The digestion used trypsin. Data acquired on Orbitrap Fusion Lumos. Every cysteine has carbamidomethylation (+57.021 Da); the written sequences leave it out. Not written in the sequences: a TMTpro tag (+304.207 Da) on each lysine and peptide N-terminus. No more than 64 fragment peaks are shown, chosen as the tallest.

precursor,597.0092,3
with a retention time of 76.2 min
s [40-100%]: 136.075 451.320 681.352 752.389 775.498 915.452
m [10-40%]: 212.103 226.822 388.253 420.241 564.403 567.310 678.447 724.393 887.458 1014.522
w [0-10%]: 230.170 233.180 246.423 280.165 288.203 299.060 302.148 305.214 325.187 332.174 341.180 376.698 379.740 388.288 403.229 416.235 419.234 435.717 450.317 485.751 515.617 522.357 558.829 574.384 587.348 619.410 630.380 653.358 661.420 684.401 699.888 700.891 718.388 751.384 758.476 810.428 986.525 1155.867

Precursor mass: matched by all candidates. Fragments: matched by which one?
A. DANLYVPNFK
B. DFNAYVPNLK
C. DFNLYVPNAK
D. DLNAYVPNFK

It is B, DFNAYVPNLK.

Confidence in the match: 0.99
Peak labels:
| m/z | ion |
|---|---|
| 451.320 | y1 |
| 564.403 | y2 |
| 678.447 | y3 |
| 775.498 | y4 |
| 388.253 | y4^2 |
| 420.241 | b1 |
| 567.310 | b2 |
| 681.352 | b3 |
| 752.389 | b4 |
| 915.452 | b5 |
| 1014.522 | b6 |
| 661.420 | y3-NH3 |
| 758.476 | y4-NH3 |
| 379.740 | y4-NH3^2 |
| 653.358 | a3 |
| 724.393 | a4 |
| 887.458 | a5 |
| 986.525 | a6 |
| 212.103 | internal PN |
| 325.187 | internal PNL |
| 136.075 | imm. Y |
| 305.214 | whole tag |